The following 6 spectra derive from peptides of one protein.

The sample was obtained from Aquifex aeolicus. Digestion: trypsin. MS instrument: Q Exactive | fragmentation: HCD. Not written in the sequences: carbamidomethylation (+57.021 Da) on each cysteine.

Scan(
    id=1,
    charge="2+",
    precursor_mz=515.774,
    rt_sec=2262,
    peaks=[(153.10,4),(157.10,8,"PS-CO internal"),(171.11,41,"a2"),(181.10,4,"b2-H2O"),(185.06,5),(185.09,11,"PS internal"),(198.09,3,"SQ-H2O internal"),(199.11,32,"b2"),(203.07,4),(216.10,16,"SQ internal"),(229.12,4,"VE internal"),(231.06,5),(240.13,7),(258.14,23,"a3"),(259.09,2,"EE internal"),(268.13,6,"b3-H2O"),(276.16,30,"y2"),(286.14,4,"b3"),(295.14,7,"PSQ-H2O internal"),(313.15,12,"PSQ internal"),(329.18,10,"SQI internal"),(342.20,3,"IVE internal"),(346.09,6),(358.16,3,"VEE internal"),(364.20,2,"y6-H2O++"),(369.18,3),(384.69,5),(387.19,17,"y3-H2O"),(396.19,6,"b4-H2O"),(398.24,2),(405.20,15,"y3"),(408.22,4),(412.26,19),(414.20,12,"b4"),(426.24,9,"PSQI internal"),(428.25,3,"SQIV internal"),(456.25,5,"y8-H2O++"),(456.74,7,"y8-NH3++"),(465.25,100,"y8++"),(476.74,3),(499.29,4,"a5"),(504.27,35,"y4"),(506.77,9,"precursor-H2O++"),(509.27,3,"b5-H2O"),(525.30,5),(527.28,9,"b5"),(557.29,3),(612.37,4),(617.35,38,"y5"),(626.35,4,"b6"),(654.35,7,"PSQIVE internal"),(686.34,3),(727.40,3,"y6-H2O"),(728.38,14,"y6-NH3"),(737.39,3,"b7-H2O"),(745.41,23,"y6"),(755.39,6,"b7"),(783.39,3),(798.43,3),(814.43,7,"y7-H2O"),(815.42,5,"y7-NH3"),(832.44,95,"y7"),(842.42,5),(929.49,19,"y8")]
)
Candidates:
* TPSQIVEEK | high

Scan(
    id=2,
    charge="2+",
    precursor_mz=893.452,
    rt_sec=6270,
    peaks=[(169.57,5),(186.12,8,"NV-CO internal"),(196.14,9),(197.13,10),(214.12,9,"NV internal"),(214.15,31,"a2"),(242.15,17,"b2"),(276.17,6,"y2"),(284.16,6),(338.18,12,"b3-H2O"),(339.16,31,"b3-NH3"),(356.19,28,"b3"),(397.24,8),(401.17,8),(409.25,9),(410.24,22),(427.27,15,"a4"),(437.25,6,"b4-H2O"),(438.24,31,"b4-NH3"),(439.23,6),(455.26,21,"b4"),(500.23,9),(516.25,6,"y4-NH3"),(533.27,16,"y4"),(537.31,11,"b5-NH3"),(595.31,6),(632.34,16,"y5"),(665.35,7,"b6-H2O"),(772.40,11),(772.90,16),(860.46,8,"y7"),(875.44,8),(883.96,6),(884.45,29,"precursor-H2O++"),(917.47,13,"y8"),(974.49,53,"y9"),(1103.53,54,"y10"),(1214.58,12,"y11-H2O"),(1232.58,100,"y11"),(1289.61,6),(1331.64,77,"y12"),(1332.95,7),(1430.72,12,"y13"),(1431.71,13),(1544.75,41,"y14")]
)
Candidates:
* QINVVEEGGEVVQETR | high

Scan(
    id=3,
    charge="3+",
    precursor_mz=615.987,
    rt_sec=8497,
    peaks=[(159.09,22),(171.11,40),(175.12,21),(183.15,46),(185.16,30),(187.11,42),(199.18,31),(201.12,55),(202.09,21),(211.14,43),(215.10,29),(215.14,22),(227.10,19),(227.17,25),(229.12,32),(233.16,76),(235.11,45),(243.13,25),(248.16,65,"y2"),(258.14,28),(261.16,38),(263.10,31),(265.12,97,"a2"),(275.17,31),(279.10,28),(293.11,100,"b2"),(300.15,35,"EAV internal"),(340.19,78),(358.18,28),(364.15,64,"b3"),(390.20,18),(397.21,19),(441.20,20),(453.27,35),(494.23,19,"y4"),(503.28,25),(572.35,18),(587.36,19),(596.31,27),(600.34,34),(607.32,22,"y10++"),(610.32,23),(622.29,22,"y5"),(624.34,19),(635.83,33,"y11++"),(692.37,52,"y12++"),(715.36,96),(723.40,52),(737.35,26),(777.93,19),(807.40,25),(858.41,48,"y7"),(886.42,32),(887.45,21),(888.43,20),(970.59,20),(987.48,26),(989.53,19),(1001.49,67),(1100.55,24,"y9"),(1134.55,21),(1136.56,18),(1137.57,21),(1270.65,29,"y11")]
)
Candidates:
* YEAVIGLEIHVQMDTK | high
Probably mixed in: IFPLEIFTGNPDLDQK/3 at m/z 616.32, with y2 275.17, y3 390.20, y4 503.28, b5 600.34, y6 715.36, y8 886.42, y10 1134.55

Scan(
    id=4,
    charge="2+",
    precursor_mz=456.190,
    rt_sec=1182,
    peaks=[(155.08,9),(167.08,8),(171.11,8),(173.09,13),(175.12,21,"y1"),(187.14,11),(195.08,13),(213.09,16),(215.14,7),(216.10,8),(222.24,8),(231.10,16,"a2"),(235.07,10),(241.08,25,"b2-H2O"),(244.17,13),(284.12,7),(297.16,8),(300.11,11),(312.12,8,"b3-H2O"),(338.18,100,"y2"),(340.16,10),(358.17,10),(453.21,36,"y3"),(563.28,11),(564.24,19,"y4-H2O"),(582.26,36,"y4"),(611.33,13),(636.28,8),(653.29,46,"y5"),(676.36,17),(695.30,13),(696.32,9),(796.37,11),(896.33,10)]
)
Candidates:
* EEAEDYR | high

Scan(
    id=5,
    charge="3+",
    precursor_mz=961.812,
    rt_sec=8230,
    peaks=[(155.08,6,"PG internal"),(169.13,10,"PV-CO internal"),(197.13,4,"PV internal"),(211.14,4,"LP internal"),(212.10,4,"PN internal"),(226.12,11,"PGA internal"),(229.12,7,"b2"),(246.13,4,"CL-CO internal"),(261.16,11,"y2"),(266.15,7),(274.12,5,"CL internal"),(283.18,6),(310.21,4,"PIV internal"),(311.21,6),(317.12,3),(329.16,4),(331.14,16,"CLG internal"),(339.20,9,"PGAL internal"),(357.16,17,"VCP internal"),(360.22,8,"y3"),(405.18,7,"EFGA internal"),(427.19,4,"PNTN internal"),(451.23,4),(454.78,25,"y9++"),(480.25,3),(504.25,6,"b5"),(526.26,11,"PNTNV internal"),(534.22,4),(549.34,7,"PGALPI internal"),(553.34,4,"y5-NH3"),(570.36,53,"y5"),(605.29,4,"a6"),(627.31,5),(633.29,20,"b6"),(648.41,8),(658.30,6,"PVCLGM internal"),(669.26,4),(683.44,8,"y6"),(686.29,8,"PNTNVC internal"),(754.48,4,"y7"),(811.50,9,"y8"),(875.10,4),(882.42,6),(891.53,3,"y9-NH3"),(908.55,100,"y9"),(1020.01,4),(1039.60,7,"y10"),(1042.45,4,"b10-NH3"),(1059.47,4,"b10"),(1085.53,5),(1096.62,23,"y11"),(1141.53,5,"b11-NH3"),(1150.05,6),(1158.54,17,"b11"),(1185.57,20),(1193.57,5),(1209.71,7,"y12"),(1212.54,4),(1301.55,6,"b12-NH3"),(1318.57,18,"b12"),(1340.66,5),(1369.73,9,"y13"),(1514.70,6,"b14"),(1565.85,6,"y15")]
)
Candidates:
* VEFGAEPNTNVCPVCLGMPGALPIVNK | high

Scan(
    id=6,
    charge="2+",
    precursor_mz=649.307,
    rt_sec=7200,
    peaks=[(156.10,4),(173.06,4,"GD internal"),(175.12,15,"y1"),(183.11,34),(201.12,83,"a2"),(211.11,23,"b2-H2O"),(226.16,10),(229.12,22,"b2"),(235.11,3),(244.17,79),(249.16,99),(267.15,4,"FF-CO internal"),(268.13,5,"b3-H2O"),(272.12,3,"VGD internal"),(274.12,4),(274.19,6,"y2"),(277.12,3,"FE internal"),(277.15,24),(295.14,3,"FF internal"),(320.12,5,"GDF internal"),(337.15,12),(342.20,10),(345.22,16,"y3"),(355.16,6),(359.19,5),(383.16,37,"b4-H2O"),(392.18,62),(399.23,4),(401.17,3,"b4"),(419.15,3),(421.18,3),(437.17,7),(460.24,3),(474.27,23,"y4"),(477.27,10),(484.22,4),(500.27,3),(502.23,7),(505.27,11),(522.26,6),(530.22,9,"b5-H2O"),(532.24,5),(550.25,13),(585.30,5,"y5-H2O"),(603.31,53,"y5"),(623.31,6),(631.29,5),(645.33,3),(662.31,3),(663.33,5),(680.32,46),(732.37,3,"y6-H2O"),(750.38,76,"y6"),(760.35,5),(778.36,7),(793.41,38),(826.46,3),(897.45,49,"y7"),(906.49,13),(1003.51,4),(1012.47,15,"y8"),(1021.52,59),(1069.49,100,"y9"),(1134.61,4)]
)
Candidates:
* EVGDFFEEAVR | high
Probably mixed in: YIDILGTYDPK/2 at m/z 649.34, with y2 244.17, b2 277.15, y3 359.19, b3 392.18, b4 505.27, y4 522.26, y5 623.31, y6 680.32, y7 793.41, y8 906.49, y9 1021.52

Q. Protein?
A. Aspartyl/glutamyl-tRNA(Asn/Gln) amidotransferase subunit B (gatB, O66766).

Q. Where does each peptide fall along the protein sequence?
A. YEAVIGLEIHVQMDTK (5-20), VEFGAEPNTNVCPVCLGMPGALPIVNK (29-55), QINVVEEGGEVVQETR (234-249), EEAEDYR (265-271), EVGDFFEEAVR (325-335), TPSQIVEEK (402-410).

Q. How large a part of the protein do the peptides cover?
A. 86/478 residues (18%).